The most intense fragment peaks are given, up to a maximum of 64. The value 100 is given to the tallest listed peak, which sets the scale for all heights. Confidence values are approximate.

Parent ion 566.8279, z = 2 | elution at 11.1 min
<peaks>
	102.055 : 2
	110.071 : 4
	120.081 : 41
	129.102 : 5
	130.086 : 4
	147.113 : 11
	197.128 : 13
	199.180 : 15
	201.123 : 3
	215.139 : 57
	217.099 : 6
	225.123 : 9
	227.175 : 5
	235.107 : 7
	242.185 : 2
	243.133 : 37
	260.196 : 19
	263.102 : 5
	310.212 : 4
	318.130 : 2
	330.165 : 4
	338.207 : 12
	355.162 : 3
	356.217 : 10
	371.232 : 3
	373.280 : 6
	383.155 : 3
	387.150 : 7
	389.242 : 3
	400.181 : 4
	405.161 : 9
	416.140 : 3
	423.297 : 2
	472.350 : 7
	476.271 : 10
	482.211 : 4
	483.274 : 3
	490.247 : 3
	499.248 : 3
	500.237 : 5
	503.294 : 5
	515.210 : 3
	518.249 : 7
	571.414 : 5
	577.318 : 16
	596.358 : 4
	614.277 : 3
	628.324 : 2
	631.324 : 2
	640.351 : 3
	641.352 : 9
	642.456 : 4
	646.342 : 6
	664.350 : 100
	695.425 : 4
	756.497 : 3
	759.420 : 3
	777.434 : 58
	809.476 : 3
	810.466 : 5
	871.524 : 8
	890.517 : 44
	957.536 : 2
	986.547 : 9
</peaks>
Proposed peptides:
1. ELLISTSELK - 99%
Elemental formula: C50H89N11O18; Calculated monoisotopic mass: 1131.6387 Da; Precursor error: +2.2 ppm; Explained intensity: 69%; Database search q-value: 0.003; Observed mass: 1131.641 Da
Ions assigned:
* 664.350 = y_6
* 777.434 = y_7
* 215.139 = a_2
* 890.517 = y_8
* 243.133 = b_2
* 260.196 = y_2
* 577.318 = y_5
* 199.180 = int(LL-CO)
* 338.207 = b_3-H2O
* 147.113 = y_1
* 476.271 = y_4
* 356.217 = b_3
* 225.123 = b_2-H2O
* 986.547 = b_9
* 405.161 = int(STSE)
* 646.342 = y_6-H2O
* 129.102 = y_1-H2O
* 227.175 = int(LL)
* 130.086 = y_1-NH3
* 330.165 = int(SEL)
* 389.242 = y_3
* 371.232 = y_3-H2O
* 759.420 = y_7-H2O
* 201.123 = int(IS)
* 318.130 = int(TSE)
* 242.185 = y_2-H2O
* 102.055 = a_1

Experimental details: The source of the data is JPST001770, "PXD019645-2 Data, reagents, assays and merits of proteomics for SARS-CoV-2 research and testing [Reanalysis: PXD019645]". Cleavage enzyme: trypsin. Spectra were acquired on Orbitrap Fusion Lumos.